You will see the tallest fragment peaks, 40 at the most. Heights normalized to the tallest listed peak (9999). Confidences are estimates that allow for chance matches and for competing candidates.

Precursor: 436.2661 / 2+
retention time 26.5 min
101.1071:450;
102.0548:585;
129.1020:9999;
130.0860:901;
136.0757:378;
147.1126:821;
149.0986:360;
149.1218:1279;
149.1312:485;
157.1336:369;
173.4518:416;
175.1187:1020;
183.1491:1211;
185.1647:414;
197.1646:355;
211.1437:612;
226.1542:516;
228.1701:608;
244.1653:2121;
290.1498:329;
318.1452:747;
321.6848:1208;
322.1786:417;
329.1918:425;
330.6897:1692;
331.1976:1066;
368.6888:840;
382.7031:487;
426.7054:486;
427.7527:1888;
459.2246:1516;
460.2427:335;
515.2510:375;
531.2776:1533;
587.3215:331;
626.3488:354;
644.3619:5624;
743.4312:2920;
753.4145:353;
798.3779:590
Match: KVLAESPK
Confidence: 0.99
Mods: none | Elemental formula: C39H70N10O12 | Precursor mass error: +0.2 ppm | Share of listed intensity explained: 65% | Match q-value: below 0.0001 | Protein: NUMOD1 domain-containing DNA-binding protein (WMQ36_18940, A0ABV1D9I6) | Position in protein: 59-66 | Observed mass: 870.518 Da | Stretches of unproven order: none
Peak assignments: {"y1-H2O": 129.1020, "y6": 644.3619, "y7": 743.4312, "y2": 244.1653, "precursor-NH3^2": 427.7527, "y5": 531.2776, "y3": 331.1976, "y1-NH3": 130.0860, "y1": 147.1126, "b2-NH3": 211.1437, "b2": 228.1701, "imm. E": 102.0548, "y2-H2O": 226.1542, "a1": 101.1071, "y6-H2O": 626.3488, "y4": 460.2427}

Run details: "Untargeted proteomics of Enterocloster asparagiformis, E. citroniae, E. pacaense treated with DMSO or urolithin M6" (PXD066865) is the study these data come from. Recorded for this sample: material: cell lysate; treatment: vehicle (DMSO); time: 4 h. Digestion: trypsin. The data come from Orbitrap Fusion.